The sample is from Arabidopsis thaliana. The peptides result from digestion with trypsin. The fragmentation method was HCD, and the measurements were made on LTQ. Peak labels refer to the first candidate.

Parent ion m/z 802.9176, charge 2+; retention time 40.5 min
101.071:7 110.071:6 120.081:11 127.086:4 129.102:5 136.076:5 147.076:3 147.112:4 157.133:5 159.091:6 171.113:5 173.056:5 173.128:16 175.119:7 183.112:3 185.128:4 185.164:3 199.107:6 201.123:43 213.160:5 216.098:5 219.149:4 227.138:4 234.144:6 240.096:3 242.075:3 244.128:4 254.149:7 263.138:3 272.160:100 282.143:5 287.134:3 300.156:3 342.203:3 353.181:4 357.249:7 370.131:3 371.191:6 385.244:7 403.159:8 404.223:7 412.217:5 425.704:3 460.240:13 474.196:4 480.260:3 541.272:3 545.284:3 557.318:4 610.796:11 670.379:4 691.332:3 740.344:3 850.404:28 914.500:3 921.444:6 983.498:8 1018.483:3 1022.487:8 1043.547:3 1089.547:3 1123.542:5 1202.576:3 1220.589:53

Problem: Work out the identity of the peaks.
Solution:
y1 175.119
y3 404.223
y7 850.404
y7²⁺ 425.704
y8 921.444
y9 1022.487
y10 1123.542
y11 1220.589
y11²⁺ 610.796
b2 201.123
b3 272.160
b4 385.244
y11-H2O 1202.576
b2-H2O 183.112
b3-H2O 254.149
a2 173.128
a4 357.249
int(IA-CO) 157.133
int(PT-CO) 171.113
int(IA) 185.128
int(PT) 199.107
int(PTT-H2O) 282.143
int(PTT) 300.156
int(PTTA) 371.191
imm Q 101.071
imm F 120.081

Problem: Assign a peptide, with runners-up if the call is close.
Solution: SIALPTTAPFSDQTR
Confidence: 99%